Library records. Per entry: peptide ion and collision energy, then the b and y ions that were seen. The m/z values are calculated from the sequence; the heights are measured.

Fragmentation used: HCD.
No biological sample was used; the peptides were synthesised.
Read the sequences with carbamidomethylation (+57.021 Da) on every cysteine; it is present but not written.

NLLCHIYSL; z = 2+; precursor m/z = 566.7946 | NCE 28
* mz 110.071 intens 3 <immonium H>
* mz 132.102 intens 87 <y1>
* mz 219.134 intens 93 <y2>
* mz 228.134 intens 61 <b2>
* mz 341.218 intens 22 <b3>
* mz 501.249 intens 22 <b4>
* mz 632.340 intens 16 <y5>
* mz 638.308 intens 19 <b5>
* mz 751.392 intens 56 <b6>
* mz 792.371 intens 42 <y6>
* mz 905.455 intens 100 <y7>
* mz 914.455 intens 57 <b7>
* mz 1001.487 intens 63 <b8>

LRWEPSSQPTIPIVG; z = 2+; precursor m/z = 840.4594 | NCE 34
* mz 175.108 intens 26 <y2>
* mz 270.192 intens 9 <b2>
* mz 288.192 intens 10 <y3>
* mz 385.245 intens 95 <y4>
* mz 456.272 intens 4 <b3>
* mz 492.749 intens 21 <b8++>
* mz 498.329 intens 3 <y5>
* mz 541.275 intens 4 <b9++>
* mz 585.314 intens 48 <b4>
* mz 591.799 intens 10 <b10++>
* mz 648.341 intens 6 <b11++>
* mz 682.367 intens 3 <b5>
* mz 696.429 intens 4 <y7>
* mz 696.867 intens 5 <b12++>
* mz 769.399 intens 10 <b6>
* mz 856.431 intens 17 <b7>
* mz 984.490 intens 92 <b8>
* mz 1182.590 intens 42 <b10>
* mz 1224.647 intens 6 <y12>
* mz 1295.674 intens 100 <b11>
* mz 1505.811 intens 6 <b13>

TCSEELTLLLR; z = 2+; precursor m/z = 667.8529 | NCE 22
* mz 175.119 intens 12 <y1>
* mz 262.086 intens 85 <b2>
* mz 288.203 intens 16 <y2>
* mz 349.118 intens 11 <b3>
* mz 401.287 intens 20 <y3>
* mz 478.160 intens 9 <b4>
* mz 514.371 intens 14 <y4>
* mz 607.203 intens 11 <b5>
* mz 615.419 intens 33 <y5>
* mz 617.329 intens 15 <y10++>
* mz 720.287 intens 10 <b6>
* mz 728.503 intens 23 <y6>
* mz 821.335 intens 4 <b7>
* mz 857.545 intens 22 <y7>
* mz 934.419 intens 4 <b8>
* mz 986.588 intens 17 <y8>
* mz 1047.503 intens 4 <b9>
* mz 1073.620 intens 100 <y9>
* mz 1160.587 intens 3 <b10>

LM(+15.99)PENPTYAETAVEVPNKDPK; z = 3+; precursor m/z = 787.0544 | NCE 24
* mz 147.113 intens 1 <y1>
* mz 180.100 intens 37 <y3++>
* mz 244.166 intens 20 <y2>
* mz 261.127 intens 22 <b2>
* mz 601.265 intens 1 <b5>
* mz 698.383 intens 4 <y6>
* mz 797.452 intens 2 <y7>
* mz 879.949 intens 7 <y16++>
* mz 926.494 intens 2 <y8>
* mz 936.971 intens 6 <y17++>
* mz 1001.492 intens 1 <y18++>
* mz 1025.563 intens 1 <y9>
* mz 1050.018 intens 100 <y19++>
* mz 1058.499 intens 3 <b19++>

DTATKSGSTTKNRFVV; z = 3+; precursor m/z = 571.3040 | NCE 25
* mz 118.086 intens 10 <y1>
* mz 217.082 intens 31 <b2>
* mz 217.155 intens 4 <y2>
* mz 288.119 intens 4 <b3>
* mz 381.735 intens 9 <y6++>
* mz 389.167 intens 8 <b4>
* mz 432.259 intens 6 <y7++>
* mz 554.809 intens 9 <y10++>
* mz 598.325 intens 39 <y11++>
* mz 634.367 intens 24 <y5>
* mz 662.373 intens 44 <y12++>
* mz 712.896 intens 70 <y13++>
* mz 748.415 intens 100 <y14++>
* mz 762.462 intens 14 <y6>
* mz 797.913 intens 14 <b15++>
* mz 798.939 intens 7 <y15++>
* mz 950.443 intens 6 <b10>

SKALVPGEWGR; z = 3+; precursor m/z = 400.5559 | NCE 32
* mz 175.119 intens 23 <y1>
* mz 216.134 intens 14 <b2>
* mz 232.140 intens 20 <y2>
* mz 287.171 intens 11 <b3>
* mz 327.203 intens 7 <b7++>
* mz 351.172 intens 49 <y6++>
* mz 400.255 intens 40 <b4>
* mz 418.220 intens 54 <y3>
* mz 499.324 intens 19 <b5>
* mz 547.262 intens 24 <y4>
* mz 604.284 intens 100 <y5>
* mz 653.398 intens 2 <b7>
* mz 701.337 intens 43 <y6>

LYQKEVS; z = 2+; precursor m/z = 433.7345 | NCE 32
* mz 106.050 intens 89 <y1>
* mz 205.118 intens 15 <y2>
* mz 277.155 intens 42 <b2>
* mz 331.679 intens 8 <b5++>
* mz 334.161 intens 5 <y3>
* mz 377.193 intens 8 <y6++>
* mz 405.213 intens 27 <b3>
* mz 462.256 intens 100 <y4>
* mz 533.308 intens 12 <b4>
* mz 590.314 intens 58 <y5>
* mz 662.351 intens 67 <b5>
* mz 753.378 intens 46 <y6>
* mz 761.419 intens 8 <b6>

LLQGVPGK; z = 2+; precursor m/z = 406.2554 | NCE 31
* mz 147.113 intens 6 <y1>
* mz 204.134 intens 10 <y2>
* mz 227.175 intens 7 <b2>
* mz 301.187 intens 100 <y3>
* mz 400.255 intens 2 <y4>
* mz 457.277 intens 10 <y5>
* mz 585.336 intens 10 <y6>
* mz 698.420 intens 4 <y7>

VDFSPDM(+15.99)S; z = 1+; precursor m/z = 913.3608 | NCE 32
* mz 215.103 intens 6 <b2>
* mz 253.085 intens 22 <y2>
* mz 362.171 intens 5 <b3>
* mz 368.112 intens 12 <y3>
* mz 449.203 intens 5 <b4>
* mz 465.165 intens 100 <y4>
* mz 552.197 intens 16 <y5>
* mz 661.283 intens 2 <b6>
* mz 699.265 intens 2 <y6>

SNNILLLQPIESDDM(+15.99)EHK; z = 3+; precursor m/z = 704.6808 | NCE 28
* mz 147.113 intens 3 <y1>
* mz 202.082 intens 55 <b2>
* mz 284.172 intens 2 <y2>
* mz 316.125 intens 42 <b3>
* mz 429.209 intens 27 <b4>
* mz 503.693 intens 3 <y8++>
* mz 542.293 intens 10 <b5>
* mz 560.250 intens 5 <y4>
* mz 608.761 intens 59 <y10++>
* mz 655.377 intens 10 <b6>
* mz 672.790 intens 11 <y11++>
* mz 675.277 intens 5 <y5>
* mz 729.332 intens 18 <y12++>
* mz 768.461 intens 4 <b7>
* mz 785.875 intens 25 <y13++>
* mz 790.304 intens 1 <y6>
* mz 842.417 intens 53 <y14++>
* mz 877.336 intens 17 <y7>
* mz 896.520 intens 1 <b8>
* mz 898.959 intens 6 <y15++>
* mz 955.980 intens 7 <y16++>
* mz 1006.378 intens 22 <y8>
* mz 1119.462 intens 6 <y9>
* mz 1216.515 intens 100 <y10>
* mz 1344.574 intens 4 <y11>
* mz 1457.658 intens 4 <y12>

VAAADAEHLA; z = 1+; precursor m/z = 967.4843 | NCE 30
* mz 171.113 intens 4 <b2>
* mz 242.150 intens 5 <b3>
* mz 313.187 intens 4 <b4>
* mz 340.198 intens 60 <y3>
* mz 428.214 intens 12 <b5>
* mz 469.241 intens 12 <y4>
* mz 499.251 intens 10 <b6>
* mz 540.278 intens 15 <y5>
* mz 628.294 intens 26 <b7>
* mz 655.305 intens 7 <y6>
* mz 726.342 intens 6 <y7>
* mz 765.353 intens 100 <b8>
* mz 797.379 intens 10 <y8>
* mz 878.437 intens 64 <b9>

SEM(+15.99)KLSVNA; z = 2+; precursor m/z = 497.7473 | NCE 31
* mz 204.098 intens 89 <y2>
* mz 217.082 intens 100 <b2>
* mz 303.166 intens 7 <y3>
* mz 346.668 intens 6 <b6++>
* mz 364.117 intens 22 <b3>
* mz 389.710 intens 3 <y7++>
* mz 396.202 intens 3 <b7++>
* mz 453.223 intens 6 <b8++>
* mz 492.212 intens 19 <b4>
* mz 605.296 intens 38 <b5>
* mz 631.377 intens 19 <y6>
* mz 692.328 intens 55 <b6>
* mz 778.413 intens 44 <y7>
* mz 791.397 intens 29 <b7>
* mz 905.440 intens 3 <b8>